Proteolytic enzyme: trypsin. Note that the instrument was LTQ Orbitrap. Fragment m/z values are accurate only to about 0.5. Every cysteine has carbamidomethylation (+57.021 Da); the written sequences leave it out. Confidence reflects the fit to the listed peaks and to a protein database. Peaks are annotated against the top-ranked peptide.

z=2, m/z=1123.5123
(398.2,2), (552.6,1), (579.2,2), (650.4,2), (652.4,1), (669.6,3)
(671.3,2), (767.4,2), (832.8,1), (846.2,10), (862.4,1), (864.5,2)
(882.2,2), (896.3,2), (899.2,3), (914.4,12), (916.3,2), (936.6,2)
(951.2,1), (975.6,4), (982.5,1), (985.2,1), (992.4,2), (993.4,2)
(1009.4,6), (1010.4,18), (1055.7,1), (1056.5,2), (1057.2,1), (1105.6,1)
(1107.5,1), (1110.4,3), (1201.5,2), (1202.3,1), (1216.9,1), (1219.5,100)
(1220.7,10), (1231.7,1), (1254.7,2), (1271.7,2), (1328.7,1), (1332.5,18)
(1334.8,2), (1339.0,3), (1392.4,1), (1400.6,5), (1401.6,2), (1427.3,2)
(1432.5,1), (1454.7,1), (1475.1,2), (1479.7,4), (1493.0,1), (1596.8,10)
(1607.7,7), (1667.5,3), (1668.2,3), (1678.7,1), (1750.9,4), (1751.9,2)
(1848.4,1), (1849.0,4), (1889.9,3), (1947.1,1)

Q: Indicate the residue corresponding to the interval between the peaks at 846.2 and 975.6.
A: Observed difference: 129.4. Matching residue: glutamate (E). Residue mass: 129.0.

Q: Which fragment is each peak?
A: 846.2 y(8), 896.3 b(8)-H2O, 914.4 b(8), 975.6 y(9), 1009.4 b(9)-H2O, 1010.4 b(9)-NH3, 1201.5 y(11)-H2O, 1202.3 y(11)-H2O isotope, 1219.5 y(11), 1220.7 y(11) isotope, 1271.7 b(11), 1332.5 y(12), 1400.6 b(12), 1401.6 b(12) isotope, 1596.8 b(14), 1607.7 y(14), 1750.9 b(16)-H3PO4, 1751.9 b(16)-H3PO4 isotope, 1849.0 b(16), 1889.9 y(17)

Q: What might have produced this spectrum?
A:
1. EVQPNAQFLPM(+15.99)EPVAT(+79.97)PPGQ - 98%

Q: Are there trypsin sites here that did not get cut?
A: None.

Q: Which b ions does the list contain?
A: b8, b11, b12, b14 and b16.

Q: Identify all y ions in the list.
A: y8, y9, y11, y12, y14 and y17.

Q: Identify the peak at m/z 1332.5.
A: At m/z 1332.5: y(12), corresponding to the last 12 residues (LPMEPVATPPGQ), charge 1+.